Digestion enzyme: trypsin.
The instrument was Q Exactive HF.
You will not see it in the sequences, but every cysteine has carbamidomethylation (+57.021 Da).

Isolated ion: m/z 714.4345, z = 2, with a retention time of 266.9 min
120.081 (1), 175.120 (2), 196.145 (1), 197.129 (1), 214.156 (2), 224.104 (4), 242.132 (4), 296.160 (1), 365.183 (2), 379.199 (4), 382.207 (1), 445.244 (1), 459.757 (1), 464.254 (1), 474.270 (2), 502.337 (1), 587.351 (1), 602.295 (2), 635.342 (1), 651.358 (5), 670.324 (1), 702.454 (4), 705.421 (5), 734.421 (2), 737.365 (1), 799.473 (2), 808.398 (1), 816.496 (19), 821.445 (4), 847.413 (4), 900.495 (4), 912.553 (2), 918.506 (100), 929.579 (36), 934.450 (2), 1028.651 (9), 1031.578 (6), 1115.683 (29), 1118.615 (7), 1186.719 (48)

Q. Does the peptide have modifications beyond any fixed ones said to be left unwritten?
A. No modification to report.

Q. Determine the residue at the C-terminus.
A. Arginine, written R.

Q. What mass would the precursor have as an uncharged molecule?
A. 1426.854 Da, from (m/z − 1.00728) × 2.

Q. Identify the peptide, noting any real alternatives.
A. {"QLASVLNSLTLLR": "99%"}

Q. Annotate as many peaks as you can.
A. y1+ at 175.120, y4+ at 502.337, y6+ at 702.454, y7+ at 816.496, y8+ at 929.579, y9+ at 1028.651, y10+ at 1115.683, y11+ at 1186.719, y7-NH3+ at 799.473, y8-NH3+ at 912.553, b3-NH3+ at 296.160, b4-H2O+ at 382.207, a2+ at 214.156

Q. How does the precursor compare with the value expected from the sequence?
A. Theoretical m/z 714.4327; mass error +2.6 ppm.

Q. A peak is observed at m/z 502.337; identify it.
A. The peak at m/z 502.337 belongs to y4+, i.e. the last 4 residues (TLLR), charge 1+.

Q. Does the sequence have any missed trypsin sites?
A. Missed cleavages: none.